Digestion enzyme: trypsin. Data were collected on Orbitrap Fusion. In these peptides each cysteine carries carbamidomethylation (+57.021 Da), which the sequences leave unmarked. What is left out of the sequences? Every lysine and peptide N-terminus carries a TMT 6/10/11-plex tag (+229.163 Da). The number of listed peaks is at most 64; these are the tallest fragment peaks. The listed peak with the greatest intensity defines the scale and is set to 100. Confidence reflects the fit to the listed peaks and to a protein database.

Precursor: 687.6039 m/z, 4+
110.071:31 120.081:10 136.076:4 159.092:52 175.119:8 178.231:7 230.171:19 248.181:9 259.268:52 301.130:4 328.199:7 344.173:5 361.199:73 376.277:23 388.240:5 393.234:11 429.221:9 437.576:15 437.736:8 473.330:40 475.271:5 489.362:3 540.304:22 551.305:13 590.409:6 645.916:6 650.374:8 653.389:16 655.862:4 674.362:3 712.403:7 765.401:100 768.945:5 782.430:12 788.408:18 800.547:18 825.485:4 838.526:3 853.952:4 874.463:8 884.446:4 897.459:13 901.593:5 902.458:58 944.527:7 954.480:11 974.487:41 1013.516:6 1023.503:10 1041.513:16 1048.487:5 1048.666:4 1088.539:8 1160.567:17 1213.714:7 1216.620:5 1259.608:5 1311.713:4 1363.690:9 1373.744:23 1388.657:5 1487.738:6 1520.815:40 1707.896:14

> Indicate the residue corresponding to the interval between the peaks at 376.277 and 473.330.
Taking the difference yields 97.053, in agreement with proline (P), residue mass 97.053.

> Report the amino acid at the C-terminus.
K, that is, lysine.

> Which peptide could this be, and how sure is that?
YFLEDGSWFCLRPSGTEPK
Probability correct: 0.99

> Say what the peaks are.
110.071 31 unknown
120.081 10 imm. F
136.076 4 imm. Y
159.092 52 imm. W
175.119 8 unknown
178.231 7 unknown
230.171 19 intact tag
248.181 9 unknown
259.268 52 unknown
301.130 4 unknown
328.199 7 unknown
344.173 5 unknown
361.199 73 unknown
376.277 23 y1
388.240 5 unknown
393.234 11 b1
429.221 9 unknown
437.576 15 unknown
437.736 8 unknown
473.330 40 y2
475.271 5 unknown
489.362 3 unknown
540.304 22 b2
551.305 13 unknown
590.409 6 unknown
645.916 6 unknown
650.374 8 unknown
653.389 16 b3
655.862 4 unknown
674.362 3 unknown
712.403 7 unknown
765.401 100 unknown
768.945 5 unknown
782.430 12 b4
788.408 18 unknown
800.547 18 unknown
825.485 4 unknown
838.526 3 unknown
853.952 4 y12++
874.463 8 unknown
884.446 4 unknown
897.459 13 b5
901.593 5 unknown
902.458 58 unknown
944.527 7 y7
954.480 11 b6
974.487 41 y15-H2O++
1013.516 6 a7
1023.503 10 b7-H2O
1041.513 16 b7
1048.487 5 unknown
1048.666 4 unknown
1088.539 8 unknown
1160.567 17 unknown
1213.714 7 y9
1216.620 5 unknown
1259.608 5 unknown
1311.713 4 unknown
1363.690 9 unknown
1373.744 23 y10
1388.657 5 unknown
1487.738 6 unknown
1520.815 40 y11
1707.896 14 unknown
Looks chimeric with: ASYVDHWWNVVDWR (3+), giving y1 175.119, y2 361.199, b2 388.240, b3 551.305, b4 650.374, y5 674.362, b5 765.401, y6 788.408, b6 902.458, b7 1088.539, y8 1160.567, b9 1388.657, b10 1487.738